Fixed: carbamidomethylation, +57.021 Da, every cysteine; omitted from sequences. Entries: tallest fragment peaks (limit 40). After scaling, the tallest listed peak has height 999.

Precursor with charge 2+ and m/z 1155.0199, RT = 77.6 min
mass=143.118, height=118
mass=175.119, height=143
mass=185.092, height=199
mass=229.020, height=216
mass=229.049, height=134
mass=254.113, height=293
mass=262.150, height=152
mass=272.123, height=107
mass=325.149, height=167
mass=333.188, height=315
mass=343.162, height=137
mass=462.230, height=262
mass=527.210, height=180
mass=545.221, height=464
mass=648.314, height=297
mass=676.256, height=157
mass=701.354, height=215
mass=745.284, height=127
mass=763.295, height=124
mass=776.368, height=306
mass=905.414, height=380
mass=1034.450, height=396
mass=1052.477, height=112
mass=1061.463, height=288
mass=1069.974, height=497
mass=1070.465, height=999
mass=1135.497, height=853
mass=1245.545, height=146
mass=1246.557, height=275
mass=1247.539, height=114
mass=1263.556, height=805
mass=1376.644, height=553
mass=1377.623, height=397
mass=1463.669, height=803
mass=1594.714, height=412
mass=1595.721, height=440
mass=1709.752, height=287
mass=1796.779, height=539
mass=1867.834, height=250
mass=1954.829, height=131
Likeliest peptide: GLPSSASDMSLQTEEQWEASR [99%]
Modifications: none; Elemental formula: C95H149N27O38S; Precursor mass error: -1.1 ppm; Bond coverage: 18 of 20; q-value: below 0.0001; Observed mass: 2308.025 Da; Order not shown by the fragments: G1-L2, P3-S4
Assignments:
mass=143.118, height=118 <a2+>
mass=175.119, height=143 <y1+>
mass=185.092, height=199 <internal PS>
mass=229.020, height=216 <none>
mass=229.049, height=134 <none>
mass=254.113, height=293 <internal PSS-H2O>
mass=262.150, height=152 <y2+>
mass=272.123, height=107 <internal PSS>
mass=325.149, height=167 <none>
mass=333.188, height=315 <y3+>
mass=343.162, height=137 <internal PSSA>
mass=462.230, height=262 <y4+>
mass=527.210, height=180 <none>
mass=545.221, height=464 <internal PSSASD>
mass=648.314, height=297 <y5+>
mass=676.256, height=157 <none>
mass=701.354, height=215 <none>
mass=745.284, height=127 <none>
mass=763.295, height=124 <none>
mass=776.368, height=306 <y6+>
mass=905.414, height=380 <y7+>
mass=1034.450, height=396 <y8+>
mass=1052.477, height=112 <none>
mass=1061.463, height=288 <y19-NH3++>
mass=1069.974, height=497 <y19++>
mass=1070.465, height=999 <none>
mass=1135.497, height=853 <y9+>
mass=1245.545, height=146 <y10-H2O+>
mass=1246.557, height=275 <none>
mass=1247.539, height=114 <none>
mass=1263.556, height=805 <y10+>
mass=1376.644, height=553 <y11+>
mass=1377.623, height=397 <none>
mass=1463.669, height=803 <y12+>
mass=1594.714, height=412 <y13+>
mass=1595.721, height=440 <y13+ 13C>
mass=1709.752, height=287 <y14+>
mass=1796.779, height=539 <y15+>
mass=1867.834, height=250 <y16+>
mass=1954.829, height=131 <y17+>

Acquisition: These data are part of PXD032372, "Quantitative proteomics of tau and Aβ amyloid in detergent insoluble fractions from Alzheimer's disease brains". The sample material stems from Homo sapiens. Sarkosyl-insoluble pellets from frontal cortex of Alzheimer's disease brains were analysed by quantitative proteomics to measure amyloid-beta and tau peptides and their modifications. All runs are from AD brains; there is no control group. Sample details: material: frontal cortex; clinical group: Alzheimer's disease. enzyme=trypsin. MS/MS on Orbitrap Eclipse, fragmentation by HCD.